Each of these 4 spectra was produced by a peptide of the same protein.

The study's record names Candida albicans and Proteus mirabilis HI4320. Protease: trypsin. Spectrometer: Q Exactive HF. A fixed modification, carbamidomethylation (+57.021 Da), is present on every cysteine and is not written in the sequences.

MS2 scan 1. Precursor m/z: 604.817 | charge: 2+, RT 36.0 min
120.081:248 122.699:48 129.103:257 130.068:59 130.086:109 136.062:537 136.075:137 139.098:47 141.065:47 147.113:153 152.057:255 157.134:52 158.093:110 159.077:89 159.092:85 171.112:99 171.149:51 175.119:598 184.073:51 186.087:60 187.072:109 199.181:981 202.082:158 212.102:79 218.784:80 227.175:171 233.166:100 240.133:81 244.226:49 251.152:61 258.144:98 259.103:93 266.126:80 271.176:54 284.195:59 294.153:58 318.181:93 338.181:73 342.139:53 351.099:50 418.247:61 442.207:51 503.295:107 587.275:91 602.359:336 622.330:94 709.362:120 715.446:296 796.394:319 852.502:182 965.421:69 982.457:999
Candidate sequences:
1. LIGESSGQVYR (99%)
Fragment matches: 175.119: y1; 338.181: y2; 622.330: y5; 709.362: y6; 796.394: y7; 982.457: y9; 227.175: b2; 284.195: b3; 158.093: y1-NH3; 199.181: a2; 159.077: int GE-CO; 171.112: int IG; 186.087: int GQ; 187.072: int GE; 136.075: imm. Y

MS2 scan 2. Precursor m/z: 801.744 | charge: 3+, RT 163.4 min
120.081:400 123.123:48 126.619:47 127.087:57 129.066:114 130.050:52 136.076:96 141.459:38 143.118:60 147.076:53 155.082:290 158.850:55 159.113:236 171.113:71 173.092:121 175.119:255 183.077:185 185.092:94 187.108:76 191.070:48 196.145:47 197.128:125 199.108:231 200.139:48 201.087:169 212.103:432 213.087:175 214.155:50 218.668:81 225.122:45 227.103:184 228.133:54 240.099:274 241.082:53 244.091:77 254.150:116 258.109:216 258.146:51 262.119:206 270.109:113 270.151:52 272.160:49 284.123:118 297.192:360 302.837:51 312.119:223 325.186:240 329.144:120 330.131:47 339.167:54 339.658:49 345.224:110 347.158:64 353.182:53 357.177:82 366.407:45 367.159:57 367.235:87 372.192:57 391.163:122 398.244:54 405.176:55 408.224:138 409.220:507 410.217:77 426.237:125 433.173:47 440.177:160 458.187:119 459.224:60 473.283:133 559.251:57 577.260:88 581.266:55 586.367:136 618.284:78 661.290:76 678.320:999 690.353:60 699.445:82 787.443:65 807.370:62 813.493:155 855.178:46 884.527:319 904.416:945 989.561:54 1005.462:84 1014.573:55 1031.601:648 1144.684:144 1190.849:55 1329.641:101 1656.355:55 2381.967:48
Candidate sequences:
1. SVFNELGLTLPGGLTPEPGDYAR (99%)
Fragment matches: 175.119: y1; 409.220: y3; 581.266: y5; 678.320: y6; 807.370: y7; 904.416: y8; 1005.462: y9; 1329.641: y13; 187.108: b2; 577.260: b5; 661.290: y6-NH3; 559.251: b5-H2O; 159.113: a2; 212.103: int PGG; 228.133: int GGL; 254.150: int GLT-H2O; 270.109: int PGD; 272.160: int GLT; 284.123: int EPG; 325.186: int LPGG; 339.167: int NEL-H2O; 357.177: int NEL; 391.163: int FNE; 426.237: int PGGLT; 433.173: int PGDY; 120.081: imm. F; 136.076: imm. Y
Looks chimeric with: EAEQIFANLLQGLR [z=2] - 201.087: b2; 330.131: b3; 345.224: y3; 458.187: b4; 473.283: y4; 586.367: y5; 813.493: y7; 884.527: y8; 1031.601: y9; 1144.684: y10

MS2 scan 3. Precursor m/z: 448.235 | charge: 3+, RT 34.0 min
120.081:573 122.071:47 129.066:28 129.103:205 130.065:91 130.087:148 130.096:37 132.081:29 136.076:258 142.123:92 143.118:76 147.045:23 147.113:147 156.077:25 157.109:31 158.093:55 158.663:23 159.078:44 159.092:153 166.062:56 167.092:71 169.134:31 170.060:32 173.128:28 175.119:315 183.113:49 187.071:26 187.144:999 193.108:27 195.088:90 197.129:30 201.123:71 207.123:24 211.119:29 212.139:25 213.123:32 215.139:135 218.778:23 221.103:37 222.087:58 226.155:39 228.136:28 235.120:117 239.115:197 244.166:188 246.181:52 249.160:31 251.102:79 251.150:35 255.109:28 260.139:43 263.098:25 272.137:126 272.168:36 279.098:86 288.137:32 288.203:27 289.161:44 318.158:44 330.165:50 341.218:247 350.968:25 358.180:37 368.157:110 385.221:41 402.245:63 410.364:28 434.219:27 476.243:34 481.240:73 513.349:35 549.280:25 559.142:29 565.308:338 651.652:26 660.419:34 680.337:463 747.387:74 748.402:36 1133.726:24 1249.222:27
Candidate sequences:
1. THEIPHTWPPK (99%)
Fragment matches: 147.113: y1; 244.166: y2; 341.218: y3; 239.115: b2; 368.157: b3; 481.240: b4; 358.180: b6(2+); 129.103: y1-H2O; 130.087: y1-NH3; 226.155: y2-H2O; 747.387: y6-H2O; 221.103: b2-H2O; 211.119: a2; 159.092: imm. W

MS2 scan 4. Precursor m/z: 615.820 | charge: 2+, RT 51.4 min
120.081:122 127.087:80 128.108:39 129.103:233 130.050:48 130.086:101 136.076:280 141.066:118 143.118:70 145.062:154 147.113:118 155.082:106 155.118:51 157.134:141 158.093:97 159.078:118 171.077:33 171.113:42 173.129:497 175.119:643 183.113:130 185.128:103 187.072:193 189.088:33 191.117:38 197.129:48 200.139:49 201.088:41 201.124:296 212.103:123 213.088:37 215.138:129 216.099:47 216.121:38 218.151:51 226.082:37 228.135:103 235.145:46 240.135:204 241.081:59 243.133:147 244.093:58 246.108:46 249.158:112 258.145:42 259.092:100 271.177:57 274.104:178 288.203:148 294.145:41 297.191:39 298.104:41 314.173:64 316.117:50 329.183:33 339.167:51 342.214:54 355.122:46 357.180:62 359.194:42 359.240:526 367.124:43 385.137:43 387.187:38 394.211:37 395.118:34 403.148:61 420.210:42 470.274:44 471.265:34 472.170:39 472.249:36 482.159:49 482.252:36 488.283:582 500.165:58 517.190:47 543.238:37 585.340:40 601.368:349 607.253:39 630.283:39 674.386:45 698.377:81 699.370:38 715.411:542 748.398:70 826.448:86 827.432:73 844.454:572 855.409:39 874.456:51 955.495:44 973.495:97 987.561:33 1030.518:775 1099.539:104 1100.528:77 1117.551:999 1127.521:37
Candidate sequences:
1. ISGEENLEALR (99%)
Fragment matches: 175.119: y1; 288.203: y2; 359.240: y3; 488.283: y4; 601.368: y5; 715.411: y6; 844.454: y7; 973.495: y8; 1030.518: y9; 1117.551: y10; 201.124: b2; 258.145: b3; 387.187: b4; 158.093: y1-NH3; 271.177: y2-NH3; 342.214: y3-NH3; 470.274: y4-H2O; 826.448: y7-H2O; 827.432: y7-NH3; 955.495: y8-H2O; 1099.539: y10-H2O; 1100.528: y10-NH3; 183.113: b2-H2O; 240.135: b3-H2O; 173.129: a2; 359.194: a4; 145.062: int SG; 157.134: int AL-CO; 159.078: int GE-CO; 185.128: int AL; 187.072: int GE; 200.139: int NL-CO; 201.088: int EA; 215.138: int LE-CO; 216.099: int EN-CO; 226.082: int EN-H2O; 228.135: int NL; 241.081: int EE-H2O; 243.133: int LE; 244.093: int EN; 259.092: int EE; 274.104: int SGE; 314.173: int LEA; 339.167: int ENL-H2O; 357.180: int ENL; 403.148: int SGEE

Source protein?
Ribonuclease R (rnr, B4F273, Proteus mirabilis).

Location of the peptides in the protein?
ISGEENLEALR (46-56), THEIPHTWPPK (230-240), SVFNELGLTLPGGLTPEPGDYAR (499-521), LIGESSGQVYR (692-702).

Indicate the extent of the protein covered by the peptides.
56 of its 829 residues (7%).